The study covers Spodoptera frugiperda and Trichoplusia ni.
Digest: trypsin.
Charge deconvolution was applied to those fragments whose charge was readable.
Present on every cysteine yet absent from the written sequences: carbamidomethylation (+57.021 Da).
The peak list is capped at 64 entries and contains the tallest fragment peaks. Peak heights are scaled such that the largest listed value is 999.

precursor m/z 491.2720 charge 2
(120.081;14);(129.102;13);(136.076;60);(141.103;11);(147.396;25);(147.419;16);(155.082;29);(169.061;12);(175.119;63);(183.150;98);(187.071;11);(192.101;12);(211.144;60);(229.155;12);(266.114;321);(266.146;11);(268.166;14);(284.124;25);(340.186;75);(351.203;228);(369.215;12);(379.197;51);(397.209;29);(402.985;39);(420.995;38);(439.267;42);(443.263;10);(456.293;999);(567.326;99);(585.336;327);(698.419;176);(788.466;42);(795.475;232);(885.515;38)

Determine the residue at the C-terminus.
Arginine [R].

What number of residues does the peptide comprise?
Number of residues: 9.

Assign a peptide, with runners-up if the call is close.
EGPLEPALR (99%)

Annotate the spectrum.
{"y4": 456.293, "y5": 585.336, "b3-H2O": 266.114, "y7": 795.475, "y6": 698.419, "y5-H2O": 567.326, "PL-CO internal": 183.150, "PLE internal": 340.186, "y1": 175.119, "PL internal": 211.144, "b4-H2O": 379.197, "y4-NH3": 439.267, "b4": 397.209, "GP internal": 155.082, "b3": 284.124, "GPL internal": 268.166, "b2-H2O": 169.061, "a4": 369.215, "b2": 187.071}